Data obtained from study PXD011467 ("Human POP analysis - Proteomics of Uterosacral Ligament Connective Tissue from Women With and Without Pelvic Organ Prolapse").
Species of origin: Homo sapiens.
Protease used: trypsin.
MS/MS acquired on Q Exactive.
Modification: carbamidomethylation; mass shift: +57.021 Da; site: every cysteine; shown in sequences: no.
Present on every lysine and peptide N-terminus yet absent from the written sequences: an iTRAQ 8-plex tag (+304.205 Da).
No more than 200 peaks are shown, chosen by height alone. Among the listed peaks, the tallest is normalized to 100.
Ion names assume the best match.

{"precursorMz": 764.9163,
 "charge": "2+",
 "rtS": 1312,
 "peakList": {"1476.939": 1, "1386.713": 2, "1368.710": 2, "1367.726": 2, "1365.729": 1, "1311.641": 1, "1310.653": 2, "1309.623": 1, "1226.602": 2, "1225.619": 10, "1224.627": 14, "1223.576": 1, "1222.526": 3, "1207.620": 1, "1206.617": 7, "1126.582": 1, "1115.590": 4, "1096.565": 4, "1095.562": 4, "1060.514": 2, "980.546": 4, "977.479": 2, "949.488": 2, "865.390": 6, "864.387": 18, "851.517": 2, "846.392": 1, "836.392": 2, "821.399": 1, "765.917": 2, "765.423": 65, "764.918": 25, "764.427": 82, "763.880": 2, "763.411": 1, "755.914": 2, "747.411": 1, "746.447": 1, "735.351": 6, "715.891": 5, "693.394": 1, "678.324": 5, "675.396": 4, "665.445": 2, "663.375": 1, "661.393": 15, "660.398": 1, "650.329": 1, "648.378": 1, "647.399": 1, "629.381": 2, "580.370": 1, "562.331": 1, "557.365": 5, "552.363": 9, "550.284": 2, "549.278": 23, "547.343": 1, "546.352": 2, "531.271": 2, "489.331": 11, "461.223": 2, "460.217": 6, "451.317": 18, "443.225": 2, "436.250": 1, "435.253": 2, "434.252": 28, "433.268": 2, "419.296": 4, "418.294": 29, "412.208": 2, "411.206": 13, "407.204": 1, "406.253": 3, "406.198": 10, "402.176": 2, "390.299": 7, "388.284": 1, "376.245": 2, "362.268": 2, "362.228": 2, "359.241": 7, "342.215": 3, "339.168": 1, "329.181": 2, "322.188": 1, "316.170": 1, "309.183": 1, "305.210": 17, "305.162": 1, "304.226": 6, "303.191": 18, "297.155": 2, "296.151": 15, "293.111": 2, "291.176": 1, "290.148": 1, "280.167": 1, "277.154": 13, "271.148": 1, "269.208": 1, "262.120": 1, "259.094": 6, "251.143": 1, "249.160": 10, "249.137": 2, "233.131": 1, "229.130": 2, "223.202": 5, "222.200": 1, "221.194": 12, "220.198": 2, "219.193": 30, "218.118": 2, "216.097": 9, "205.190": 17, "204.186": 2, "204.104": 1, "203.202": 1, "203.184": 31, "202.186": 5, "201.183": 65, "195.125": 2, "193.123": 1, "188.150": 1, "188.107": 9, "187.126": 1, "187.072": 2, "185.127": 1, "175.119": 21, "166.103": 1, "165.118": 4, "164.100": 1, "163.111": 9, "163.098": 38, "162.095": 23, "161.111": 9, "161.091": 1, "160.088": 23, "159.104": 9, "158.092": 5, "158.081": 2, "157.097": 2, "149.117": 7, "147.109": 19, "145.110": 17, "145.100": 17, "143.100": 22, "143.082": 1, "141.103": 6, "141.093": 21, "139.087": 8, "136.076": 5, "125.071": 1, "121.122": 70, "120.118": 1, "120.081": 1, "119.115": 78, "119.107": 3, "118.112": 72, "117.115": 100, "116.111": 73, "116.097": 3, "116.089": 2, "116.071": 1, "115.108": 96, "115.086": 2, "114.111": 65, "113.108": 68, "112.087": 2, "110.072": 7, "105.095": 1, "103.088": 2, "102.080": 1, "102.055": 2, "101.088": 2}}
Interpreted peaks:
mz,ion
117.115,tag reporter
115.108,tag reporter
119.115,tag reporter
116.111,tag reporter
118.112,tag reporter
121.122,tag reporter
113.108,tag reporter
114.111,tag reporter
434.252,b1
764.918,p^2
549.278,b2
451.317,y1
864.387,b5
305.210,whole tag
552.363,y2
735.351,b4
865.390,b5 13C
678.324,b3
980.546,y6
1096.565,y7 13C
1095.562,y7
406.253,a1
119.107,tag reporter
977.479,b6
836.392,a5
435.253,b1 13C
851.517,y5
755.914,p-H2O^2
102.055,immonium E
550.284,b2 13C
531.271,b2-H2O
1060.514,b7-H2O
665.445,y3
650.329,a3
120.118,tag reporter
846.392,b5-H2O
Shortlist:
1) EDEGEITK, 0.99
Molecular formula: C51[13C]14H109N15[15N]2O24
Monoisotopic mass: 1527.8242 Da
Matched intensity: 46%
Measured neutral mass: 1527.818 Da
Residues the ladder does not order: none